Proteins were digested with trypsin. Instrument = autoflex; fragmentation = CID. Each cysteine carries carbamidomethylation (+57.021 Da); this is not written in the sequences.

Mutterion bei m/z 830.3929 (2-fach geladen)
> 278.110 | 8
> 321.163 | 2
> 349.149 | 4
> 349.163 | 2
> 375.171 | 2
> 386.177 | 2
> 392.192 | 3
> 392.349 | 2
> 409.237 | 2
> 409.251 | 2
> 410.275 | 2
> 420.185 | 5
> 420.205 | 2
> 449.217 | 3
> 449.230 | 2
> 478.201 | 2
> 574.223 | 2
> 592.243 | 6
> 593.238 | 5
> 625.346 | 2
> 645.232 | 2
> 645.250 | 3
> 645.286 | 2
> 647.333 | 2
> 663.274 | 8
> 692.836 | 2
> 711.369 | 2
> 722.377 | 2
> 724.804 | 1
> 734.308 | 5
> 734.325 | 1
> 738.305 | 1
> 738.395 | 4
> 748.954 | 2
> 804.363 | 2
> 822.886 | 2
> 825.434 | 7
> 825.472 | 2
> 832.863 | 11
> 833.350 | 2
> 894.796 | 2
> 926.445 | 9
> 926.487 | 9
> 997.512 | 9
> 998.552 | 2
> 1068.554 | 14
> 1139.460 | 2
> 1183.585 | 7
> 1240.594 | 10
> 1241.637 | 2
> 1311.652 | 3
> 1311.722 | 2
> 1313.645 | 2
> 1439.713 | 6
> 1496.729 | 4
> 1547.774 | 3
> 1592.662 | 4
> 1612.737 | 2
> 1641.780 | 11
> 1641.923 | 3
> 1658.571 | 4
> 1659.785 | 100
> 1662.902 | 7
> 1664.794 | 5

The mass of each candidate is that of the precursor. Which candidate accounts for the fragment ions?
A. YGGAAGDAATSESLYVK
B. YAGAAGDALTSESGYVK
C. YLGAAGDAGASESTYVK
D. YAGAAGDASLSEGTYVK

A fits best. The matched b and y ions number 17 for A, 2 for B, 2 for C and 2 for D.

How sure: 99%
Annotated peaks: 409.251 = y3+, 738.395 = y6+, 825.434 = y7+, 926.487 = y8+, 997.512 = y9+, 1068.554 = y10+, 1183.585 = y11+, 1240.594 = y12+, 1311.652 = y13+, 1439.713 = y15+, 1496.729 = y16+, 278.110 = b3+, 349.149 = b4+, 420.185 = b5+, 592.243 = b7+, 663.274 = b8+, 734.308 = b9+, 574.223 = b7-H2O+, 645.250 = b8-H2O+, 392.192 = a5+, 1659.785 = precursor+